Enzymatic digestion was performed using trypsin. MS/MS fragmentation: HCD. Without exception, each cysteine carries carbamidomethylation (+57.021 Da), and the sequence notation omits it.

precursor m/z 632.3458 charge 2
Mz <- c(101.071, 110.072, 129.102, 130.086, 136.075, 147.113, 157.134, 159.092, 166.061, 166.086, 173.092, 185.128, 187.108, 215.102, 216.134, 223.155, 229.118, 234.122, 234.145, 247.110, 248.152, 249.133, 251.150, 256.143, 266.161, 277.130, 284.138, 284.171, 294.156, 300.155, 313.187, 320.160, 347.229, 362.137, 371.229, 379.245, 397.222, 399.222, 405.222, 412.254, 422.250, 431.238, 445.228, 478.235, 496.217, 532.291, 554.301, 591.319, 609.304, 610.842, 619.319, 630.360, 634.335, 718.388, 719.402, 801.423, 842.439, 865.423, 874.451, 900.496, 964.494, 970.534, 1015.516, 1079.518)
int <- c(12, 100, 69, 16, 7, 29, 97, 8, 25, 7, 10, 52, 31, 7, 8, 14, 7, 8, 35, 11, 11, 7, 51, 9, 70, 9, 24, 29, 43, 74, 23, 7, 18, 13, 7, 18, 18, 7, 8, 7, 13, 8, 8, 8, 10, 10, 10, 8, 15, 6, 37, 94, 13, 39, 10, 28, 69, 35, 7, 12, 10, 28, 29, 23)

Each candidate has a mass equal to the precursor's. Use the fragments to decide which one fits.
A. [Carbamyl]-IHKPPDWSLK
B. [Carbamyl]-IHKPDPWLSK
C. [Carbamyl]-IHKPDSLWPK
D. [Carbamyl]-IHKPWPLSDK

B.

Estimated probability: 0.99
Annotated peaks: 147.113 y1 +K; 234.145 y2 +S; 347.229 y3 +L; 630.360 y5 +PW; 842.439 y7 +PD; 970.534 y8 +K; 554.301 y9++ +H; 294.156 b2 +[Carbamyl]-IH; 422.250 b3 +K; 634.335 b5 +PD; 130.086 y1-NH3; 216.134 y2-H2O; 405.222 b3-NH3; 129.102 a1; 266.161 a2; 256.143 internal PW-CO; 284.138 internal PW; 397.222 internal PWL; 496.217 internal PDPW; 609.304 internal PDPWL; 110.072 imm(H); 159.092 imm(W)